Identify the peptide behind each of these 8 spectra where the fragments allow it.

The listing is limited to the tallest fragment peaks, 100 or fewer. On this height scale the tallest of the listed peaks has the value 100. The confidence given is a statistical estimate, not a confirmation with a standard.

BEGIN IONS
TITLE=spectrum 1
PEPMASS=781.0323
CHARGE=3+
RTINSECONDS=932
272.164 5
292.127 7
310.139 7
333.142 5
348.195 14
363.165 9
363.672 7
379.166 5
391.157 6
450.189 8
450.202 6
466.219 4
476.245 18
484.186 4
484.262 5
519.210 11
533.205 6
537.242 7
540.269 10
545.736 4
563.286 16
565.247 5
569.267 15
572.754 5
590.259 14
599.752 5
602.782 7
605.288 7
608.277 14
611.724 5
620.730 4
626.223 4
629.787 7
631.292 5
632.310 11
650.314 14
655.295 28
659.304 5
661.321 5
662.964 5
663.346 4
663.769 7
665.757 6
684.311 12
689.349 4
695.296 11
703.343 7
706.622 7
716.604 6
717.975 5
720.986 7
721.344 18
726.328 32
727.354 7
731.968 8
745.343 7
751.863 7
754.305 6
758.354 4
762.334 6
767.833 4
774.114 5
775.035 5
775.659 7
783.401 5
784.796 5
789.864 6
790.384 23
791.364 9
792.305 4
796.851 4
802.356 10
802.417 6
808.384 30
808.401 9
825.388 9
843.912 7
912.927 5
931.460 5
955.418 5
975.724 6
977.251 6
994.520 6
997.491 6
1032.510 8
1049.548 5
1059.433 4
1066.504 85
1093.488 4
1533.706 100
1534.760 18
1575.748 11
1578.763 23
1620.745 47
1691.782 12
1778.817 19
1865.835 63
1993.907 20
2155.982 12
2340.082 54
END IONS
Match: IAYQSSASPPDSAPGSVAN[+0.9840]GHGGGR (prob. 98%)
Chemical formula: C97H149N31O37
Theoretical neutral mass: 2340.0731 Da
Precursor error: +0.9 ppm
Intensity explained: 56%
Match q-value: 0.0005
Protein's organism: Mus musculus
Labelled peaks:
* 1533.706 = y17+
* 1066.504 = y12+
* 1865.835 = y21+
* 1620.745 = y18+
* 726.328 = y8+
* 808.384 = b8+
* 655.295 = y7+
* 790.384 = b8-H2O+
* 1993.907 = y22+
* 1778.817 = y20+
* 721.344 = b7+
* 476.245 = b4+
* 563.286 = b5+
* 569.267 = y13++
* 650.314 = b6+
* 348.195 = b3+
* 1691.782 = y19+
* 632.310 = b6-H2O+
* 540.269 = y6+
* 802.356 = y18-NH3++
* 825.388 = y9+
* 791.364 = b8-NH3+
* 363.165 = int(AYQ)
* 310.139 = int(PPD)
* 363.672 = y8++
* 703.343 = b7-H2O+
* 450.202 = int(AYQS)
* 333.142 = int(SSAS)
* 775.035 = precursor-H2O+++
* 466.219 = y5-NH3+
* 758.354 = y17-H2O++

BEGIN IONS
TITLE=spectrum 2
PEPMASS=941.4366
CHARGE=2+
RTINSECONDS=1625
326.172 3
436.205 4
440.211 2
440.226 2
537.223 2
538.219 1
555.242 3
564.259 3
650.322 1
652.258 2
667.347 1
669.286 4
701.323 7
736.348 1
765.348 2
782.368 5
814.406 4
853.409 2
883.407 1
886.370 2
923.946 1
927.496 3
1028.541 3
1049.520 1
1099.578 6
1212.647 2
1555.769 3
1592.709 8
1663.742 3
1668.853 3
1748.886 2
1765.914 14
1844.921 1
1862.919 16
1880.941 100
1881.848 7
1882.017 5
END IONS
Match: FAAPYEGFIC[+57.0215]E[+14.0157]SDHPK (prob. 20%); else FAAPYEGFIC[+57.0215]ESD[+14.0157]HPK (prob. 15%)
These differ only in where the modification sits.
Labelled peaks (first sequence):
* 1592.709 = y13+
* 1881.848 = precursor+
* 1663.742 = y14+
* 886.370 = y7+
* 883.407 = b8+

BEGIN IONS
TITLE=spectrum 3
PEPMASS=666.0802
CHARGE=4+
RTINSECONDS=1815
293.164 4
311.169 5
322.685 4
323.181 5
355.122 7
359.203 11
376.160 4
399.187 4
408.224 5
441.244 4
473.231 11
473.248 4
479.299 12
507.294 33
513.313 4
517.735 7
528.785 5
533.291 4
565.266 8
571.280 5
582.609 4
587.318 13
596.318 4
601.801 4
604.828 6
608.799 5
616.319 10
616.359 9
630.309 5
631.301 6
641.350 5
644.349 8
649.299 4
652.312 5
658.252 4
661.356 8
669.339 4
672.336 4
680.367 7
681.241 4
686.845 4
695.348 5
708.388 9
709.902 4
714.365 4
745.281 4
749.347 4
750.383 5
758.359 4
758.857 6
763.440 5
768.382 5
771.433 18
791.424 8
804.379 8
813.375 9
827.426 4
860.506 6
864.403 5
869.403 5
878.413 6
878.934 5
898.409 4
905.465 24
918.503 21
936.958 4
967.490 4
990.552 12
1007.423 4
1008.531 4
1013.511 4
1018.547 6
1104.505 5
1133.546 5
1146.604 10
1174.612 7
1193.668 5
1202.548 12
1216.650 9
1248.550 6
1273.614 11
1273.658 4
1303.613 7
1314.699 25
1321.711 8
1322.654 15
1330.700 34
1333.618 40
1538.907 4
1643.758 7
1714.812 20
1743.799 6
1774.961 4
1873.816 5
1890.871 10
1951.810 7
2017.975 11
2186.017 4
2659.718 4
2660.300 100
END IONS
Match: QS[-18.0106]LPVHFNIQQDC[+57.0215]GHFLAEVPSR (prob. 60%); else QSLPVHFNIQQD[-18.0106]C[+57.0215]GHFLAEVPSR (prob. 25%)
These differ only in where the modification sits.
Labelled peaks (first sequence):
* 507.294 = b5+
* 905.465 = b8+
* 918.503 = y8+
* 771.433 = y7+
* 587.318 = y5+
* 990.552 = a9+
* 479.299 = a5+
* 359.203 = y3+
* 2017.975 = y17+
* 1146.604 = b10+
* 1890.871 = b16+
* 813.375 = y14-H2O++
* 616.359 = a6+
* 644.349 = b6+
* 791.424 = b7+
* 1643.758 = y14+
* 758.857 = y13++ isotope
* 1743.799 = b15+
* 1018.547 = b9+
* 878.934 = y15++
* 1873.816 = b16-NH3+
* 311.169 = b3+
* 408.224 = b4+
* 768.382 = b20+++
* 695.348 = b12++
* 749.347 = y13-H2O++
* 322.685 = b6++
* 758.359 = y13++
* 2186.017 = b19-H2O+
* 293.164 = b3-H2O+
* 686.845 = b12-NH3++
* 441.244 = y4-NH3+

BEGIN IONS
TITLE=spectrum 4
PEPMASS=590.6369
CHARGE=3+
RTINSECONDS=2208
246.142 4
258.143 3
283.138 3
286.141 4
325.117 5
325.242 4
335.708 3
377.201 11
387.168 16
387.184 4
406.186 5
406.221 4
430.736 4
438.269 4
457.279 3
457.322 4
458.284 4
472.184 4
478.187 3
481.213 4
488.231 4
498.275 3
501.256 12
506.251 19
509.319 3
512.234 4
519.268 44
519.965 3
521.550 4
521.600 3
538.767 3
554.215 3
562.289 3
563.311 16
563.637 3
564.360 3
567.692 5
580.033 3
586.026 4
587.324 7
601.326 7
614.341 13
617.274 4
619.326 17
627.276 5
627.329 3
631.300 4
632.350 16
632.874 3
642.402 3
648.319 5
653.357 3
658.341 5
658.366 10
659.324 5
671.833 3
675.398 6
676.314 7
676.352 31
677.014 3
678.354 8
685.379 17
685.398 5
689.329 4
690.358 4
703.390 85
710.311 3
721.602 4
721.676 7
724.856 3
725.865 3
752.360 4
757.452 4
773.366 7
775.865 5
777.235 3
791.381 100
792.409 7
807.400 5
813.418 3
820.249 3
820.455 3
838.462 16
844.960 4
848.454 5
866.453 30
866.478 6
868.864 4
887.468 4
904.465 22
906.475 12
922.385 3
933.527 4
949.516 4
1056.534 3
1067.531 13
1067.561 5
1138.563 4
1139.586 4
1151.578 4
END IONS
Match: [+57.0215]-HPNILAYIDGLETEK (prob. 60%); else H[+57.0215]PNILAYIDGLETEK (prob. 15%)
These differ only in where the modification sits.
Labelled peaks (first sequence):
* 791.381 = y7+
* 703.390 = b6+
* 519.268 = b4+
* 676.352 = y6+
* 866.453 = b7+
* 904.465 = y8+
* 506.251 = y4+
* 685.379 = b6-H2O+
* 619.326 = y5+
* 838.462 = a7+
* 632.350 = b5+
* 1067.531 = y9+
* 614.341 = b5-H2O+
* 501.256 = b4-H2O+
* 377.201 = y3+
* 773.366 = y7-H2O+
* 601.326 = y5-H2O+
* 675.398 = a6+
* 658.341 = y6-H2O+
* 848.454 = b7-H2O+
* 406.186 = b3+
* 659.324 = y6-NH3+
* 286.141 = int(IDG)
* 1138.563 = y10+
* 488.231 = y4-H2O+
* 387.184 = y7-H2O++
* 1151.578 = b10+
* 438.269 = int(PNIL)
* 258.143 = y2-H2O+

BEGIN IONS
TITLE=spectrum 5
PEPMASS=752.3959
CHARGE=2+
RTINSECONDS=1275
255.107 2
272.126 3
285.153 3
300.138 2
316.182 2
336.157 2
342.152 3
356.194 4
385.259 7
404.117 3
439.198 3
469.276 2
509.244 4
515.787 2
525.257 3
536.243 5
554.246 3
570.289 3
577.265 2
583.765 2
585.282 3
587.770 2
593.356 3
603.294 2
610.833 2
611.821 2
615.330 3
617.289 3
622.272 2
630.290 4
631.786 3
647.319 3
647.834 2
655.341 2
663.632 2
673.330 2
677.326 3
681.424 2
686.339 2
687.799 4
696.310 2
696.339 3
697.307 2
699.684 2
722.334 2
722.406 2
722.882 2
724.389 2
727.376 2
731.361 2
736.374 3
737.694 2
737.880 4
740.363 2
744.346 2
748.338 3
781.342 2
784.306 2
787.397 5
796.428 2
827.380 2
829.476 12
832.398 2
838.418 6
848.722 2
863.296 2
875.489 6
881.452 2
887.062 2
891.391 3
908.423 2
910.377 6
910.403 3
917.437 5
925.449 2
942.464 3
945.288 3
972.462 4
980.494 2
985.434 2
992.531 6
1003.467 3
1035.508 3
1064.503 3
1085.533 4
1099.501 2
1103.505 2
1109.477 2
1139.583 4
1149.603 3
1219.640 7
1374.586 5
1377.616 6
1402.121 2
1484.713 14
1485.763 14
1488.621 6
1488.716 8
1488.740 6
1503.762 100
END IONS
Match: [+57.0215]-NLALC[+57.0215]PANHAPLR (prob. 40%)
Labelled peaks:
* 385.259 = y3+
* 1219.640 = y11+
* 875.489 = y8+
* 356.194 = b3+
* 285.153 = b2+
* 593.356 = y5+
* 1035.508 = y9+
* 469.276 = b4+

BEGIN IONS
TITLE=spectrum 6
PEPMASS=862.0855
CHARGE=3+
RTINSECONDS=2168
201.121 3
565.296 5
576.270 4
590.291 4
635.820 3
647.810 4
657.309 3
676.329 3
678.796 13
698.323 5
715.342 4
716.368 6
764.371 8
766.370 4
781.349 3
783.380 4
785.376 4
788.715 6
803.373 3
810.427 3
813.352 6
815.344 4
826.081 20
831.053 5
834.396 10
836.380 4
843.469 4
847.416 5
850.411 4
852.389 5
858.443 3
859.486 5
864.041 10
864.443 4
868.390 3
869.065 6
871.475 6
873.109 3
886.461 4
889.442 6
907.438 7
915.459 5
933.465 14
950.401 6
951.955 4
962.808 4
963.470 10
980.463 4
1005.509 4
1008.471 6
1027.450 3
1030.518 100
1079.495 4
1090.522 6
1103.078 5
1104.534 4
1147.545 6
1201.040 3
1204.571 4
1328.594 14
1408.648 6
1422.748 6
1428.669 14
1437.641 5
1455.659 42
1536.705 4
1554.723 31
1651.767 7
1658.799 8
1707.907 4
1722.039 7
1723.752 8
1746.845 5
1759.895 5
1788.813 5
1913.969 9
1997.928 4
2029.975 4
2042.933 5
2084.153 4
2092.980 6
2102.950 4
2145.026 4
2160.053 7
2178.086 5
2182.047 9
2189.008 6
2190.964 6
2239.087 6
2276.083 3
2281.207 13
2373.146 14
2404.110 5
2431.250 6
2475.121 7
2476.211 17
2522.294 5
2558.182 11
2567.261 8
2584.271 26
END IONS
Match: [+57.0215]-FNDEHIPDSPFVVPVASLSDDAR (prob. 20%); else FNDEH[+57.0215]IPDSPFVVPVASLSDDAR (prob. 10%)
These differ only in where the modification sits.
Labelled peaks (first sequence):
* 1030.518 = y10+
* 1455.659 = b12+
* 1554.723 = b13+
* 933.465 = y9+
* 678.796 = b11++
* 834.396 = y8+
* 1651.767 = b14+
* 813.352 = b6+
* 915.459 = y9-H2O+
* 565.296 = y11++
* 1437.641 = b12-H2O+
* 1536.705 = b13-H2O+
* 676.329 = y6+

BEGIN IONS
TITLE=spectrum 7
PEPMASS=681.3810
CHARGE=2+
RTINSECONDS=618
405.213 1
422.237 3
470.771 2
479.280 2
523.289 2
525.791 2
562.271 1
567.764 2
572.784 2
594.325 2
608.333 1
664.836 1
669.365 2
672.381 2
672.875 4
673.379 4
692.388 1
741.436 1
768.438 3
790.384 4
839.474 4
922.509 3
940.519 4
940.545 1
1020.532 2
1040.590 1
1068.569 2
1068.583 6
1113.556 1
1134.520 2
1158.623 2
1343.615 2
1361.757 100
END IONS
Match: K[+57.0215]RPETVATQFK (prob. 45%); else [+57.0215]-KRPETVATQFK (prob. 25%)
These differ only in where the modification sits.
Labelled peaks (first sequence):
* 1361.757 = precursor+
* 1068.583 = b9+
* 839.474 = b7+
* 673.379 = precursor-NH3++ isotope
* 940.519 = b8+
* 672.875 = precursor-NH3++
* 922.509 = b8-H2O+
* 768.438 = b6+
* 422.237 = y3+
* 1020.532 = y9+
* 525.791 = b9-H2O++
* 1158.623 = y10-H2O+
* 672.381 = precursor-H2O++
* 470.771 = b8++
* 523.289 = y4+
* 594.325 = y5+
* 669.365 = b5+
* 1040.590 = a9+
* 608.333 = b10++
* 405.213 = y3-NH3+

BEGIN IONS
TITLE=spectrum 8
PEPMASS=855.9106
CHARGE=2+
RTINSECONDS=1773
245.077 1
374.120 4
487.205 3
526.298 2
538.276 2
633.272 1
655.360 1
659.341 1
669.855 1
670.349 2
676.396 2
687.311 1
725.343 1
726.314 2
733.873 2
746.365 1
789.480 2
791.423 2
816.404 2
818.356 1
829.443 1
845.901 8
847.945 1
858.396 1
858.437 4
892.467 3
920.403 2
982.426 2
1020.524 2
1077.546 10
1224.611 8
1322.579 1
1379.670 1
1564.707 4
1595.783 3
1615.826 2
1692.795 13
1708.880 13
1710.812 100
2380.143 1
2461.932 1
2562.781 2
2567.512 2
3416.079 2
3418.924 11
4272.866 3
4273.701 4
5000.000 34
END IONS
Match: DEELFGQTHQHELK (prob. 99%)
Chemical formula: C74H111N21O26
Theoretical neutral mass: 1709.8009 Da
Precursor error: +3.3 ppm
Intensity explained: 54%
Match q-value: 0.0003
Protein's organism: Mus musculus
Labelled peaks:
* 1710.812 = precursor+
* 1077.546 = y9+
* 1224.611 = y10+
* 1564.707 = b13+
* 374.120 = b3+
* 487.205 = b4+
* 892.467 = y7+
* 1595.783 = y13+
* 791.423 = y6+
* 726.314 = b12++
* 733.873 = y12++
* 1020.524 = y8+
* 920.403 = b8+
* 526.298 = y4+
* 1322.579 = b11+
* 245.077 = b2+

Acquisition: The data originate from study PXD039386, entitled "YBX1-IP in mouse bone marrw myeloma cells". Sampled organism(s): Mus musculus. Cell lysis, YBX1 immunoprecipitation, SDS-PAGE, in-gel reduction (DTT), alkylation (iodoacetamide) and trypsin digestion, peptide extraction with acetonitrile/formic acid; LC-MS/MS on Q Exactive HF. Recorded for this sample: material: bone marrow myeloma cells; treatment: immunoprecipitation with anti-YBX1 antibody; extract: YBX1 immunoprecipitate, in-gel trypsin digest. The proteins had been digested by trypsin. Data were collected with CID fragmentation on Q Exactive HF.